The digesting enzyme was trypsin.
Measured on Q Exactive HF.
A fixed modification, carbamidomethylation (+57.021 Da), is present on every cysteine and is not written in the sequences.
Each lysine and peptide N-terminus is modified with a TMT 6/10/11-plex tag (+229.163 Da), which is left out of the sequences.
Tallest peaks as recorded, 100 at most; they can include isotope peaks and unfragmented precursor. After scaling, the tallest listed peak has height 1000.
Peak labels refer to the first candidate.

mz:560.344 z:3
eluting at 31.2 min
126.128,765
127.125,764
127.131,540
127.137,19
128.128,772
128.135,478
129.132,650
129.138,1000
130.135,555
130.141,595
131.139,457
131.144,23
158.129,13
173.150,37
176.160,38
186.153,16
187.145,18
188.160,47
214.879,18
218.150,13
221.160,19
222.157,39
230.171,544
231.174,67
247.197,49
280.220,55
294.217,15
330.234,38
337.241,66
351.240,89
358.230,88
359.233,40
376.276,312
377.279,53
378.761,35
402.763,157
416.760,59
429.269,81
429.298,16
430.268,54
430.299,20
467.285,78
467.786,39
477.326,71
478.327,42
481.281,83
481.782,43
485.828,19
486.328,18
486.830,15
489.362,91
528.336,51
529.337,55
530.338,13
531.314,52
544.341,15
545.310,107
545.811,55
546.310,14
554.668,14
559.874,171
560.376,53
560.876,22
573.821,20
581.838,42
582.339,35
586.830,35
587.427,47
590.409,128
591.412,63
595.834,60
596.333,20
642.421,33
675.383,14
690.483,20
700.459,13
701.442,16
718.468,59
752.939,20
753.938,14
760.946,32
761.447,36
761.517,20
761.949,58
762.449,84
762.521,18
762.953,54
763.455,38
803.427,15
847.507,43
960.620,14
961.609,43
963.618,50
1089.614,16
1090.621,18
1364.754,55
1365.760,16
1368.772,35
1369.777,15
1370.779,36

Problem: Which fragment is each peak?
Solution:
reporter 129.138
reporter 128.128
reporter 126.128
reporter 127.125
reporter 129.132
reporter 130.141
reporter 130.135
tag ion 230.171
reporter 127.131
reporter 128.135
reporter 131.139
y1 376.276
y3 590.409
b5^2 545.310
y2 489.362
b2^2 351.240
b4^2 481.281
tag ion+i 231.174
y3+i 591.412
b6^2 595.834
b3^2 416.760
y4 718.468
b5^2+i 545.811
y1+i 377.279
b1 587.427
y5 847.507
b4^2+i 481.782
b6-H2O^2 586.830
reporter 131.144
b6^2+i 596.333
reporter 127.137
b5+i 1090.621
b5 1089.614
y4-NH3 701.442
b1^2 294.217
b5^2+2i 546.310
parent-NH3^3 554.668
y4-H2O 700.459

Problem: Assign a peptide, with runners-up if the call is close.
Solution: KNMEQTIK (99%)

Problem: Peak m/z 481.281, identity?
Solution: The identity of the m/z 481.281 peak is b4^2: the first 4 residues (KNME), charge 2+.